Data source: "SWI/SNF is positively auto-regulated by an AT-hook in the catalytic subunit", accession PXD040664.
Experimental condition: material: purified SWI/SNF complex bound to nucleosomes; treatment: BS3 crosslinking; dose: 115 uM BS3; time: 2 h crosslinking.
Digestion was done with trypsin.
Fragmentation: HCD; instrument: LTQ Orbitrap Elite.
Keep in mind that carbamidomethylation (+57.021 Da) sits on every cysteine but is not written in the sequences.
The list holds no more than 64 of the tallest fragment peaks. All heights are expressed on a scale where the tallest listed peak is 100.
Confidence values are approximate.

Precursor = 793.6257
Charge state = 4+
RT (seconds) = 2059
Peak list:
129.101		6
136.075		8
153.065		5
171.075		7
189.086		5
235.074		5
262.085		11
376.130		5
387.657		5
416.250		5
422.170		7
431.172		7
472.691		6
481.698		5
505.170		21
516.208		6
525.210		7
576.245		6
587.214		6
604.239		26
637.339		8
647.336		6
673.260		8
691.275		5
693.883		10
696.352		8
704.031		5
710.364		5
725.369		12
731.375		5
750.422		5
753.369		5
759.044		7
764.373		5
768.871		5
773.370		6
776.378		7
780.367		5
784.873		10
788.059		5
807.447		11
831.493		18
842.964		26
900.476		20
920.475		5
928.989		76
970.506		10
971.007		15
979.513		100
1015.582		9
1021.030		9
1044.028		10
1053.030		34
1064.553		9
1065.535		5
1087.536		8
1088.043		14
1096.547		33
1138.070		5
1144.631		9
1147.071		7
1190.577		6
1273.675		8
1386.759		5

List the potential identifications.
M[+15.9949]NNEVSTSTSM[+15.9949]TGDANLLEEGETSRPLKK 99%

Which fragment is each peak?
m/z 129.101: y1-H2O
m/z 171.075: internal ST-H2O
m/z 189.086: internal ST
m/z 235.074: internal SM[+15.9949]
m/z 262.085: b2
m/z 376.130: b3
m/z 505.170: b4
m/z 576.245: a5
m/z 587.214: b5-NH3
m/z 604.239: b5
m/z 637.339: y11 2+
m/z 673.260: b6-H2O
m/z 691.275: b6
m/z 693.883: y12 2+
m/z 750.422: y13 2+
m/z 807.447: y14 2+
m/z 842.964: y15 2+
m/z 900.476: y16 2+
m/z 920.475: y17-NH3 2+
m/z 928.989: y17 2+
m/z 970.506: y18-H2O 2+
m/z 971.007: y18-NH3 2+
m/z 979.513: y18 2+
m/z 1015.582: y9
m/z 1021.030: y19-CH4SO 2+
m/z 1044.028: y19-H2O 2+
m/z 1053.030: y19 2+
m/z 1064.553: y20-CH4SO 2+
m/z 1087.536: y20-H2O 2+
m/z 1088.043: y20-H2O 2+ 13C
m/z 1096.547: y20 2+
m/z 1138.070: y21-H2O 2+
m/z 1144.631: y10
m/z 1147.071: y21 2+
m/z 1190.577: y22 2+
m/z 1273.675: y11
m/z 1386.759: y12

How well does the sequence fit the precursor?
The calculated value is m/z 793.6250, and the resulting error is +0.9 ppm.

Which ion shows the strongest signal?
The identity of the m/z 979.513 peak is y18 2+: the last 18 residues (TGDANLLEEGETSRPLKK), charge 2+.

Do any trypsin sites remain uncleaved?
Yes, 1: after K28.